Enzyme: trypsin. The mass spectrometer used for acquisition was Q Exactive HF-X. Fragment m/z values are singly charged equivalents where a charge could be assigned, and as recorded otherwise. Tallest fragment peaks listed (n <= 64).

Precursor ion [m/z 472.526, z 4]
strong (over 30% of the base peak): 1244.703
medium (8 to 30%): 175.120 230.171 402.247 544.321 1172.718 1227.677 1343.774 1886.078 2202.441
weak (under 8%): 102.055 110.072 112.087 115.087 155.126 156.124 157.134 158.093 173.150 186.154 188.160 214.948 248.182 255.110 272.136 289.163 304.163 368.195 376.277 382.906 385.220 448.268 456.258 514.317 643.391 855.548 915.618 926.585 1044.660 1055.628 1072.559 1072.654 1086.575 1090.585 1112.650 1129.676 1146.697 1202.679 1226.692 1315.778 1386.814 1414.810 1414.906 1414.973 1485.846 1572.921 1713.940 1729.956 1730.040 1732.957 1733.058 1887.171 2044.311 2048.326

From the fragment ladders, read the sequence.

A precursor at m/z 472.526 with charge 4+ means a neutral mass of 1886.075 Da.

y ladder, read from the C-terminal end, beginning with water plus a proton (19.018):
y1 175.120: +156.102 = R
y2 289.163: +114.043 = N
y3 402.247: +113.084 = L/I
y5 544.321: +142.074 = a gap consistent with A + A
y6 643.391: +99.070 = V
Final y -> MH+: 1243.69 = residues left unassigned

b-ion ladder, read starting at the N-terminus, from a single proton (1.007):
b 1072.654: +1071.647 = residues left unassigned
b 1129.676: +57.022 = G
b 1244.703: +115.027 = D
b 1343.774: +99.071 = V
b 1414.810: +71.036 = A
b 1485.846: +71.036 = A
The gap from the last b ion to the whole peptide (MH+, less water) is 383.23, which corresponds to residues left unassigned

The steps fix [gap 1071.647]GDVAALNR, where a mass stands for residues that they leave open. Any L could be I.

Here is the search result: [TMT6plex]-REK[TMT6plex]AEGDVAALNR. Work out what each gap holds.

[TMT6plex]-REK[TMT6plex]AE accounts for the 1071.647 gap (calc. 1071.644).
Whole peptide: calculated 1886.074 Da, measured 1886.075.

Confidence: 0.99
Fragment matches: y1+ (175.120), y2+ (289.163), y3+ (402.247), y5+ (544.321), y6+ (643.391), b5+ (1072.654), b6+ (1129.676), b7+ (1244.703), b8+ (1343.774), b9+ (1414.810), b10+ (1485.846), y1-NH3+ (158.093), y2-NH3+ (272.136), y3-NH3+ (385.220), y4-NH3+ (456.258), b3-NH3+ (855.548), b4-NH3+ (926.585), b5-NH3+ (1055.628), b6-NH3+ (1112.650), b7-H2O+ (1226.692), b7-NH3+ (1227.677), a5+ (1044.660), a8+ (1315.778), a9+ (1386.814), imm. E (102.055), imm. R-NH3 (112.087), whole tag (230.171)